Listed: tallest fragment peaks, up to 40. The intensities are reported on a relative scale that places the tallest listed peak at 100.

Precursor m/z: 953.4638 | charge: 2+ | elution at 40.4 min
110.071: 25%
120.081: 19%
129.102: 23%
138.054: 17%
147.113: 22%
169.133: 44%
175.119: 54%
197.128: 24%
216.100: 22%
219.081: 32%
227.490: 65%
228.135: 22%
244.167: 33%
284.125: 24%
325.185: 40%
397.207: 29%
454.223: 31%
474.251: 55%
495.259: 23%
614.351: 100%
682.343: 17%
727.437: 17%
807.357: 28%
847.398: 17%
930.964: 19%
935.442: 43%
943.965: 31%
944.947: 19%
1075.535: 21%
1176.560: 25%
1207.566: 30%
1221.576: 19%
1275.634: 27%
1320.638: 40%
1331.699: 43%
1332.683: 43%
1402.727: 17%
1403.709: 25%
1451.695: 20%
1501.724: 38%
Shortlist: {"NTGTEAPDYLATVDVNPK selected as M+1": 0.45}
Matched peaks:
110.071: 25% [unknown]
120.081: 19% [unknown]
129.102: 23% [y1-H2O]
138.054: 17% [unknown]
147.113: 22% [y1]
169.133: 44% [unknown]
175.119: 54% [unknown]
197.128: 24% [unknown]
216.100: 22% [b2]
219.081: 32% [unknown]
227.490: 65% [unknown]
228.135: 22% [unknown]
244.167: 33% [y2]
284.125: 24% [unknown]
325.185: 40% [unknown]
397.207: 29% [unknown]
454.223: 31% [unknown]
474.251: 55% [unknown]
495.259: 23% [unknown]
614.351: 100% [unknown]
682.343: 17% [unknown]
727.437: 17% [unknown]
807.357: 28% [unknown]
847.398: 17% [unknown]
930.964: 19% [unknown]
935.442: 43% [unknown]
943.965: 31% [precursor-H2O^2]
944.947: 19% [unknown]
1075.535: 21% [unknown]
1176.560: 25% [unknown]
1207.566: 30% [unknown]
1221.576: 19% [unknown]
1275.634: 27% [unknown]
1320.638: 40% [unknown]
1331.699: 43% [y12]
1332.683: 43% [unknown]
1402.727: 17% [y13]
1403.709: 25% [unknown]
1451.695: 20% [unknown]
1501.724: 38% [unknown]

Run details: Sample organism: Bos taurus. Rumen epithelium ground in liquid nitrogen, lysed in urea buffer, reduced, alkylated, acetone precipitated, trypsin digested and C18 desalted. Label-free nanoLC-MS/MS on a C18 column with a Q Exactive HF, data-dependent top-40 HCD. Experimental condition: strain: Holstein; material: rumen epithelium. Peptides were generated by digestion with trypsin. MS2 spectra: HCD, acquired on Q Exactive HF.